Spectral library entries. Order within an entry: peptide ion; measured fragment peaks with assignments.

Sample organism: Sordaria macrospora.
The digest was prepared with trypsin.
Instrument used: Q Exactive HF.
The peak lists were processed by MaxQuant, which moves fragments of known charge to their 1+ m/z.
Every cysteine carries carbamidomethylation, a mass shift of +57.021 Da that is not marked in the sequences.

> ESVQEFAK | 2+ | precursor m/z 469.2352
70.066 | 168
72.082 | 999 "imm(V)"
74.061 | 47
84.045 | 180 "imm(E-18)"
84.082 | 331 "imm(K-17)"
86.097 | 311
101.072 | 187 "imm(Q)"
102.056 | 193 "a1"
110.072 | 477
120.081 | 202 "imm(F)"
126.055 | 67
129.103 | 329 "y1-18"
130.087 | 168 "y1-17"
136.076 | 151
147.113 | 329 "y1"
158.092 | 51
159.113 | 112 "SV-28 internal"
171.077 | 153
173.129 | 61
175.120 | 268
181.061 | 47
187.109 | 67 "SV internal"
187.144 | 103
189.087 | 94 "a2"
199.072 | 170 "b2-18"
200.140 | 52 "y2-18"
201.126 | 44 "y2-17"
209.105 | 73
217.082 | 61 "b2"
218.150 | 273 "y2"
221.128 | 50
228.134 | 101 "VQ internal"
244.166 | 125
252.135 | 152
258.109 | 122 "QE internal"
270.146 | 100
280.131 | 103
298.140 | 76 "b3-18"
315.167 | 69 "SVQ internal"
347.206 | 106 "y3-18"
365.219 | 264 "y3"
388.150 | 65
402.251 | 68
405.177 | 42 "QEF internal"
426.202 | 55 "b4-18"
476.257 | 126 "y4-18"
494.266 | 483 "y4"
508.290 | 47
536.799 | 42
558.816 | 60
589.221 | 64
604.309 | 199 "y5-18"
605.295 | 435 "y5-17"
622.319 | 340 "y5"
631.334 | 196
704.353 | 44
721.390 | 128 "y6"
722.354 | 49
728.380 | 51
775.291 | 71
865.444 | 47
912.344 | 59
918.481 | 69
1279.682 | 127
How sure: 0.99